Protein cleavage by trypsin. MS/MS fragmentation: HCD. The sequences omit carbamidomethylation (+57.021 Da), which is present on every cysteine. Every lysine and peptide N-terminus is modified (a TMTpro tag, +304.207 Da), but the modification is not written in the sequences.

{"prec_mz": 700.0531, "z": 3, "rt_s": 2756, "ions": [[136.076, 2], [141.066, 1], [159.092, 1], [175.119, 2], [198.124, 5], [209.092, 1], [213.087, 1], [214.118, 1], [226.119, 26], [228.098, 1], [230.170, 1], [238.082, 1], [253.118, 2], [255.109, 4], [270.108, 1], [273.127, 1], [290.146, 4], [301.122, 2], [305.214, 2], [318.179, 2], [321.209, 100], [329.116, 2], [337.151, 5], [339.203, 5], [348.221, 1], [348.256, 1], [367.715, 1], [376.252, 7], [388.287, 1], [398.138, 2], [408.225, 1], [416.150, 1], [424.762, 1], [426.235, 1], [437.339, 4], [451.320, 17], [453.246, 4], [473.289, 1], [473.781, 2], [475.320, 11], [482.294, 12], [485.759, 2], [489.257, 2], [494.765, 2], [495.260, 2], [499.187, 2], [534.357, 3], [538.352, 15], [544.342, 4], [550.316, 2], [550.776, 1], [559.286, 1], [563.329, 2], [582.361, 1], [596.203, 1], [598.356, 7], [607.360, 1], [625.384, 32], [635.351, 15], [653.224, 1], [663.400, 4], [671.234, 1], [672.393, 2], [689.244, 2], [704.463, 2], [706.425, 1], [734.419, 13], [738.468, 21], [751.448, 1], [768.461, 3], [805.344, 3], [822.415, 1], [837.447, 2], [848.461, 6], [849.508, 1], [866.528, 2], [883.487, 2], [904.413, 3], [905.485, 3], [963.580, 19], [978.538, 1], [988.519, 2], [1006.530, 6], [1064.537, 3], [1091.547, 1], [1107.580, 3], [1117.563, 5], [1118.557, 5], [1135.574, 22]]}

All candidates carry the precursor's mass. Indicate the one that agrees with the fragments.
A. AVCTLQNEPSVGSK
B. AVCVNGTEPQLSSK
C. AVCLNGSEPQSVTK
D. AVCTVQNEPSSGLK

Answer: B, AVCVNGTEPQLSSK. Matched b and y ions by option: 5 for A, 15 for B, 10 for C and 4 for D.

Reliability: 99%
Peak labels: {"int PQ-CO": 198.12, "int VN": 214.12, "int PQ": 226.12, "whole tag": 305.21, "int PQL": 339.20, "a1": 348.26, "b1": 376.25, "y5-H2O++": 424.76, "int PQLS": 426.24, "y1": 451.32, "y6-H2O++": 473.29, "y6-NH3++": 473.78, "b2": 475.32, "y6++": 482.29, "y2": 538.35, "a3": 607.36, "y3": 625.38, "b3": 635.35, "a4": 706.43, "b4": 734.42, "y4": 738.47, "b5": 848.46, "y5-NH3": 849.51, "y5": 866.53, "b6": 905.49, "y6": 963.58, "a7": 978.54, "b7-H2O": 988.52, "b7": 1006.53, "a8": 1107.58, "b8-H2O": 1117.56, "b8-NH3": 1118.56, "b8": 1135.57}